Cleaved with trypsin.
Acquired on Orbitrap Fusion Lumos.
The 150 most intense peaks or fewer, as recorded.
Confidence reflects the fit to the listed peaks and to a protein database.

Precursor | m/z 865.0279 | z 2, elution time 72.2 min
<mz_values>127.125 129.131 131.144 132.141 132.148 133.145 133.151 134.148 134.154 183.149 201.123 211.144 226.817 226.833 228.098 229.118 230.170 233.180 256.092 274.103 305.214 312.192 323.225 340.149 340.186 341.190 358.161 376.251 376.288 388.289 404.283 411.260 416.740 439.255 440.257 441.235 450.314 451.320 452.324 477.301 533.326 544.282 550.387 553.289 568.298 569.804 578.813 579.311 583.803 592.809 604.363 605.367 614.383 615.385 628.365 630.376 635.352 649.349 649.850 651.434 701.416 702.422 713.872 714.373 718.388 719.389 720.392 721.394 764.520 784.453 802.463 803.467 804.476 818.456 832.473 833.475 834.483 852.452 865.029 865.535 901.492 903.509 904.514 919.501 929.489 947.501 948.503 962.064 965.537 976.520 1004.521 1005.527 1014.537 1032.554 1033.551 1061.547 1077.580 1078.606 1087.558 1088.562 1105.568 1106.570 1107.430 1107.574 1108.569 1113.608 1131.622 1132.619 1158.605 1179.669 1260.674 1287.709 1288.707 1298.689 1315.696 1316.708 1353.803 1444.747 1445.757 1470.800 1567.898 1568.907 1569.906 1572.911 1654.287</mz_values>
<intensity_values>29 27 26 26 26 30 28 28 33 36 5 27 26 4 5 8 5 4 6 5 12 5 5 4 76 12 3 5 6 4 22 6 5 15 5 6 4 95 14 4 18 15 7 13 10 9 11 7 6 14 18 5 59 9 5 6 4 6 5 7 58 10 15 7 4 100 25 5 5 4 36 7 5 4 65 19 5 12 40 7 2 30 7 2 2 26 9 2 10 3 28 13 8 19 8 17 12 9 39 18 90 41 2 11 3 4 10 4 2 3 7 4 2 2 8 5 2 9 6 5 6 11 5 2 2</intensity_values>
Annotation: {"451.320": "y1", "550.387": "y2", "651.434": "y3", "764.520": "y4", "1353.803": "y10", "376.251": "b1", "852.452": "b6", "965.537": "b7", "1179.669": "b9", "865.029": "parent^2+", "305.214": "whole tag", "127.125": "tag reporter", "129.131": "tag reporter", "131.144": "tag reporter", "132.141": "tag reporter", "132.148": "tag reporter", "133.145": "tag reporter", "133.151": "tag reporter", "134.148": "tag reporter", "134.154": "tag reporter", "452.324": "y1 isotope", "865.535": "parent^2+ isotope"}
Best hit: (+304.21)-ASFGGQIITVK(+304.21) (high)
Modifications: a TMTpro tag on the N-terminus and a TMTpro tag on K11
Error: -1.1 ppm
Cleavages seen: 6 of 10
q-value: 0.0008
Order not fixed by the main ion series: S2-Q6